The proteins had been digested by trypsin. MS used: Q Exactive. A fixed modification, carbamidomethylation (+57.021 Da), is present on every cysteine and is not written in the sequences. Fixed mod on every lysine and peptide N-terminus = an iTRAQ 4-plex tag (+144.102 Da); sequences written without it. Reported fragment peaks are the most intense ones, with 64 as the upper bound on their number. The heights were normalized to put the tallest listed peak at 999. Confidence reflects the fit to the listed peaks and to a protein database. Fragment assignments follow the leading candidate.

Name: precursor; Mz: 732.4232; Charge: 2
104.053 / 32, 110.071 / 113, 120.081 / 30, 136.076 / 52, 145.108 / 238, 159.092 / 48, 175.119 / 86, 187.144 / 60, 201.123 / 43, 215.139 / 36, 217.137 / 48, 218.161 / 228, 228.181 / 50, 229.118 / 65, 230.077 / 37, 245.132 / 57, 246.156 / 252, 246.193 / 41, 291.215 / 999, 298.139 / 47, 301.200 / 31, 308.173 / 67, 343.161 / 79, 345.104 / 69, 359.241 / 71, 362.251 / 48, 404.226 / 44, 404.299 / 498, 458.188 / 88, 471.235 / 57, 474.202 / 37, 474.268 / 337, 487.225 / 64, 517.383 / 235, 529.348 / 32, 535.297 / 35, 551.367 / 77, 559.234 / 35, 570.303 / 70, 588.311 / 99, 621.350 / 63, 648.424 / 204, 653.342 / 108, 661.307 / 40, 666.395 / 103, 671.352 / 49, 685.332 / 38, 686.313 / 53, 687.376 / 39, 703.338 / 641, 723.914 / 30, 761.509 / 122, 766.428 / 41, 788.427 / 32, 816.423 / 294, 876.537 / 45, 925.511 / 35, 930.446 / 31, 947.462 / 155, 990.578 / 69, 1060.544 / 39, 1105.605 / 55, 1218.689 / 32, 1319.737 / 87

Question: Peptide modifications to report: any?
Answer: No modification to report.

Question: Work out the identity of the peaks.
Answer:
m/z 291.215: y1
m/z 703.338: b5
m/z 404.299: y2
m/z 474.268: b3
m/z 816.423: b6
m/z 246.156: b1
m/z 145.108: cleaved tag
m/z 517.383: y3
m/z 218.161: a1
m/z 648.424: y4
m/z 947.462: b7
m/z 761.509: y5
m/z 588.311: b4
m/z 458.188: internal-LDND
m/z 343.161: internal-LDN
m/z 359.241: b2
m/z 570.303: b4-H2O
m/z 345.104: internal-DND
m/z 990.578: y7
m/z 229.118: internal-LD
m/z 245.132: internal-IM
m/z 1105.605: y8
m/z 686.313: b5-NH3
m/z 217.137: internal-IM-CO
m/z 876.537: y6
m/z 201.123: internal-LD-CO
m/z 1060.544: b8
m/z 685.332: b5-H2O
m/z 230.077: internal-DN
m/z 474.202: internal-NDIM
m/z 1218.689: y9
m/z 788.427: a6
m/z 104.053: imm M
m/z 723.914: parent-NH3²⁺

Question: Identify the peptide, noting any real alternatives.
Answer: TLDNDIMLIK
Confidence: firm, 99%

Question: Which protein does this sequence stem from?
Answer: Anionic trypsin-2 (Prss2, P07146), residues 103 to 112; number of other genes with the same peptide: 3.

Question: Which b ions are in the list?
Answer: b1, b2, b3, b4, b5, b6, b7 and b8.

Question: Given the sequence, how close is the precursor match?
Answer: Error in ppm: +0.7 (calculated m/z 732.4227).